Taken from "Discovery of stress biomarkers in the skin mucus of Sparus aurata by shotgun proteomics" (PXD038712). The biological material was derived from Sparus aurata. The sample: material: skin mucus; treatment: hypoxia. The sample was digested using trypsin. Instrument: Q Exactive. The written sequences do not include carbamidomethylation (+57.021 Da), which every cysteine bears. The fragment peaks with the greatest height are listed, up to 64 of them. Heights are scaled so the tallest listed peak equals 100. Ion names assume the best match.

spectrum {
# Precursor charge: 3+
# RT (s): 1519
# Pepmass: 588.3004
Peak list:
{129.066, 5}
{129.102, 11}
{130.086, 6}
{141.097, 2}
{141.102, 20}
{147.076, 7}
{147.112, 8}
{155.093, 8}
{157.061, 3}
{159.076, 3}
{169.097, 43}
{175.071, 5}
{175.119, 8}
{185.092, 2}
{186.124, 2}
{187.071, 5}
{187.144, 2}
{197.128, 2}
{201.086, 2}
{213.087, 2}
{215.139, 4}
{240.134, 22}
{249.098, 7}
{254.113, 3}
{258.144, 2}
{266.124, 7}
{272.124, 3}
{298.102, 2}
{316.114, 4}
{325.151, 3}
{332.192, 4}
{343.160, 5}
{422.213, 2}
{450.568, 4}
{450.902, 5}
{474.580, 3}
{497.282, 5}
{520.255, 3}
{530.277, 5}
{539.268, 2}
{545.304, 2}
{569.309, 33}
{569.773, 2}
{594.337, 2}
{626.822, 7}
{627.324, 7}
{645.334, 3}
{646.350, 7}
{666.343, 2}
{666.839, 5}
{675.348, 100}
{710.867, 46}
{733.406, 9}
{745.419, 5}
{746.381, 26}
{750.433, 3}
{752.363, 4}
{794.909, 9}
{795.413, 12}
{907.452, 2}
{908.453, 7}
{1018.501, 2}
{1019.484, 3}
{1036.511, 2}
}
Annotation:
mz,ion
175.119,y1 +R
497.282,y5
750.433,y7 +PR
569.309,y11++
626.822,y12++ +D
675.348,y13++ +P
710.867,y14++ +A
746.381,y15++ +A
794.909,y16++ +P
530.277,y16+++
175.071,b2 +SS
272.124,b3 +P
343.160,b4 +A
733.406,y7-NH3
666.343,y13-H2O++
666.839,y13-NH3++
157.061,b2-H2O
254.113,b3-H2O
325.151,b4-H2O
147.076,a2
141.102,internal PA-CO
169.097,internal PA
185.092,internal SP
197.128,internal VP
213.087,internal PD
240.134,internal PAA
627.324,y12++ isotope
795.413,y16++ isotope
First choice: SSPAAPDSNSVPRPAPGR (99%)
Modified residues: none
Formula: C73H119N25O26
Explained intensity: 73%
Bond coverage: 9 of 17
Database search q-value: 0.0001
Protein match: PDZ and LIM domain 5b (PDLIM5, A0A671XU18)
Position in protein: 179-196
Taxon: Sparus aurata
Neutral mass: 1761.879 Da